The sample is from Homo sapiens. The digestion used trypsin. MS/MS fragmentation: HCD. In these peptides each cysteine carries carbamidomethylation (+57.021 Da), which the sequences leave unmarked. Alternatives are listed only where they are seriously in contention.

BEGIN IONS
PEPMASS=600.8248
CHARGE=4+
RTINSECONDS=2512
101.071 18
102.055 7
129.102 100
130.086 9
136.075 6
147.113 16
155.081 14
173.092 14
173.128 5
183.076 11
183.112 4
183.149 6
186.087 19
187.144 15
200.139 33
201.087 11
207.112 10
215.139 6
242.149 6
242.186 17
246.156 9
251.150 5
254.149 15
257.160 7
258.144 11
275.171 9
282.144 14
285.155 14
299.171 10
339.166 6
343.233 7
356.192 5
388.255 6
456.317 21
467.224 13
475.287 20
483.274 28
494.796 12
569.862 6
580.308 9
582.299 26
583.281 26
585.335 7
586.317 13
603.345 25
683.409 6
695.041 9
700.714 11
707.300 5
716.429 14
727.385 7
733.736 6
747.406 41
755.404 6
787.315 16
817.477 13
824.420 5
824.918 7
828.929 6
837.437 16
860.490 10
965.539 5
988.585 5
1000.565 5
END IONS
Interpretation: EAVGQLKPTGKEDTQTLQSLQK at M+1 [90%]
Modifications: none
Calculated monoisotopic mass: 2398.2704 Da
Matched intensity: 50%
Cleavages seen: 10 of 21
Source protein: Nestin (NES, P48681)
Taxon: Homo sapiens
Fragment annotation:
101.071 Q immonium
102.055 a1
129.102 y1-H2O
130.086 y1-NH3
147.113 y1
173.092 a2
183.076 b2-H2O
201.087 b2
257.160 y2-H2O
258.144 y2-NH3
275.171 y2
282.144 b3-H2O
285.155 int(VGQ)
299.171 int(GQL)
339.166 b4-H2O
356.192 int(AVGQ)
388.255 y3
467.224 b5-H2O
475.287 y4
580.308 b6-H2O
585.335 y5-H2O
586.317 y5-NH3
603.345 y5
700.714 y19+++
716.429 y6
733.736 y20+++
817.477 y7
828.929 y15-NH3++
837.437 y15++